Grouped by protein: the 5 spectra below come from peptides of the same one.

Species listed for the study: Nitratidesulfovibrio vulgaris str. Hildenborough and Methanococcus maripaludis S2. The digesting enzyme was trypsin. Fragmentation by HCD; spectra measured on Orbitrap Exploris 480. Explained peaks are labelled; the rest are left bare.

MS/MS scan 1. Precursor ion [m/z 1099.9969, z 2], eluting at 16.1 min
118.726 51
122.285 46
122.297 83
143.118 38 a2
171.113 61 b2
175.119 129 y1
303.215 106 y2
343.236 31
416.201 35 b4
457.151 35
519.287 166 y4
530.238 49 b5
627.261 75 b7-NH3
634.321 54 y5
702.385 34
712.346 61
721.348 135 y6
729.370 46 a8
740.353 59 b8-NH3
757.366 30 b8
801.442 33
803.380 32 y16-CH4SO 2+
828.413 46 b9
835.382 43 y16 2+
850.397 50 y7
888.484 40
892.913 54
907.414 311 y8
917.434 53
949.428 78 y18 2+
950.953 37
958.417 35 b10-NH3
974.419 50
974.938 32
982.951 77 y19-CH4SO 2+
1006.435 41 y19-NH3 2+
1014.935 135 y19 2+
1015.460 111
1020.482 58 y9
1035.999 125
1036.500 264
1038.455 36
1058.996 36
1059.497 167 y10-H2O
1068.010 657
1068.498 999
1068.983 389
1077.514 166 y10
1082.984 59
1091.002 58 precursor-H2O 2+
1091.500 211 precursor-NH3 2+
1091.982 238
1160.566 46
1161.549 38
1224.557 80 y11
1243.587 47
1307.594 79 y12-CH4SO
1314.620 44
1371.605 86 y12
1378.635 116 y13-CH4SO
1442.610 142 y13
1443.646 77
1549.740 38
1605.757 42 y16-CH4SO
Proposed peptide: AVMNNGGIAM[+15.9949]M[+15.9949]GIGESDSEKR, 0.99

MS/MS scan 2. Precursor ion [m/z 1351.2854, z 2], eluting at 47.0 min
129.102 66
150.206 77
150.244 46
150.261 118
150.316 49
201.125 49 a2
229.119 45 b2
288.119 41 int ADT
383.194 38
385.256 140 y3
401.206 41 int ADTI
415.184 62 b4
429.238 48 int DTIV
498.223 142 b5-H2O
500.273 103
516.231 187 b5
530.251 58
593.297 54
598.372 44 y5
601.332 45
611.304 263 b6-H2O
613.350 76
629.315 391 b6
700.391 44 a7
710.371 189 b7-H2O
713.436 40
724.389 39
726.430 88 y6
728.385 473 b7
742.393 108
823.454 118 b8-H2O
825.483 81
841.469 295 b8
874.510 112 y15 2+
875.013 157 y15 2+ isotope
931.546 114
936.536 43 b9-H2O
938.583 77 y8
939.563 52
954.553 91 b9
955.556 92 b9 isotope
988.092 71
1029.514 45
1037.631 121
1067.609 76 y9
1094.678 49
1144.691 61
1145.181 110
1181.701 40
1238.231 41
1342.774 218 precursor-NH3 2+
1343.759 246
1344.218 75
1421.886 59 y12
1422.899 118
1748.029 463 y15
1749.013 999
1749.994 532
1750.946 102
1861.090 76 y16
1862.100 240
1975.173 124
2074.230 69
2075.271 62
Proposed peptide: EVADTIVIIPNDKLLEIVQNVPLR, 0.99

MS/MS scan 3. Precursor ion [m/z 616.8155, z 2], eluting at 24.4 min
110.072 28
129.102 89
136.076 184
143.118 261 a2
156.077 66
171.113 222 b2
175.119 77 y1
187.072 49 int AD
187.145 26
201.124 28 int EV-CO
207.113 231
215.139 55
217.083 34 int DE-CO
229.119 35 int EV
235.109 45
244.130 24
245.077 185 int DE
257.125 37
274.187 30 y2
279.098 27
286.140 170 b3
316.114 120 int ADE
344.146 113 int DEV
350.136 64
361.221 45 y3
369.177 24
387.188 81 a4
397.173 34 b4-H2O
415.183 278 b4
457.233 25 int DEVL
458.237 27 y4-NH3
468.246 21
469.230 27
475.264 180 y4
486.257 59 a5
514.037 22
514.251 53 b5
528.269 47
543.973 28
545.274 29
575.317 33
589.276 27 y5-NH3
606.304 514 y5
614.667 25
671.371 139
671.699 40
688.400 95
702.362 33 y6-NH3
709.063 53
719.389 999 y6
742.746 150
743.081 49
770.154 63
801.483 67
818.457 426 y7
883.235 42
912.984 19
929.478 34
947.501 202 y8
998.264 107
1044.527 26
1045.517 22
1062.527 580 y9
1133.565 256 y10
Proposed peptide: VADEVLMNSVR, 0.90

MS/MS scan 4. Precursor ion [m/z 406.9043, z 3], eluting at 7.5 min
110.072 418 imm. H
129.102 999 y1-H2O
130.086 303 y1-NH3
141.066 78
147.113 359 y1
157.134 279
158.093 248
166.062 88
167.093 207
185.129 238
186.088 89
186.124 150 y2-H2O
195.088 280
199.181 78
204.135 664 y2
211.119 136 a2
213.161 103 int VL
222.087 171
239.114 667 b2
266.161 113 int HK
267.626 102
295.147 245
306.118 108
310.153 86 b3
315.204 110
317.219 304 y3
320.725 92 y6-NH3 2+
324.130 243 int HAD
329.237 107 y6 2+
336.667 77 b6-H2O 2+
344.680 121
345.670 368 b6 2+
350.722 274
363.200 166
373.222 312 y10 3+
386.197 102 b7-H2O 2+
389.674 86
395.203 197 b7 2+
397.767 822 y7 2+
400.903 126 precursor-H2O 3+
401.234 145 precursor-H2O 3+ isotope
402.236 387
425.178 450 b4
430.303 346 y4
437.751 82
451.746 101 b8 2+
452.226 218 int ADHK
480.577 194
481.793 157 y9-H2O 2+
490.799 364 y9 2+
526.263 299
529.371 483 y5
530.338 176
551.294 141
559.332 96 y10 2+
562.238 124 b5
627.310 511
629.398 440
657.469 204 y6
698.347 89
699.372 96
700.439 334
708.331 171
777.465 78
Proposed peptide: THADHKVLIGK, 0.99

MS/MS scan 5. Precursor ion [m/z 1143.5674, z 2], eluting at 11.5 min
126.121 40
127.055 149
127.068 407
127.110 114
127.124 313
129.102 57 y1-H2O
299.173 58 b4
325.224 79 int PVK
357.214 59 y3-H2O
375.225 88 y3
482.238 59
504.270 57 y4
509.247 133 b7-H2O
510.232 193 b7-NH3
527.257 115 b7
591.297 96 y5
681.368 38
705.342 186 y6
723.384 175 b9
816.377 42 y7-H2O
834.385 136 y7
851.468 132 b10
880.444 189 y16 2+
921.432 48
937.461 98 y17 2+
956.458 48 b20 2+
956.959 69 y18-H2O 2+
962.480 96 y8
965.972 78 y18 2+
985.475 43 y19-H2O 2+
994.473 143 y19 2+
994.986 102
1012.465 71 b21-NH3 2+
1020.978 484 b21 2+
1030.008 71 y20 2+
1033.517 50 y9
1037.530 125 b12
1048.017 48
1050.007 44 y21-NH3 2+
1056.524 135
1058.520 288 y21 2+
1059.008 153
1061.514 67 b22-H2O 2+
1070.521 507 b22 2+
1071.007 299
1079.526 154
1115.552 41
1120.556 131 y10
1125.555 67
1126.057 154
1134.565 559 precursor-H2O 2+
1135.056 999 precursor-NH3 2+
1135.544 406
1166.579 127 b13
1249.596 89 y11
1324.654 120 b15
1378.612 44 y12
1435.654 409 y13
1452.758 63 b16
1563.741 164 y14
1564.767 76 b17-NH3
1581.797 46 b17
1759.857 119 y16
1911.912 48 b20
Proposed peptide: GLGAGGNPVKGEESAKENSEEVK, 0.99

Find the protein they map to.
Cell division protein FtsZ (ftsZ, Q6LXB6, Methanococcus maripaludis).

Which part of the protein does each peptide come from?
THADHKVLIGK (77-87), GLGAGGNPVKGEESAKENSEEVK (92-114), EVADTIVIIPNDKLLEIVQNVPLR (180-203), VADEVLMNSVR (208-218), AVMNNGGIAMMGIGESDSEKR (239-259).

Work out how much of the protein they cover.
Sequence coverage: 90/360 residues, 25%.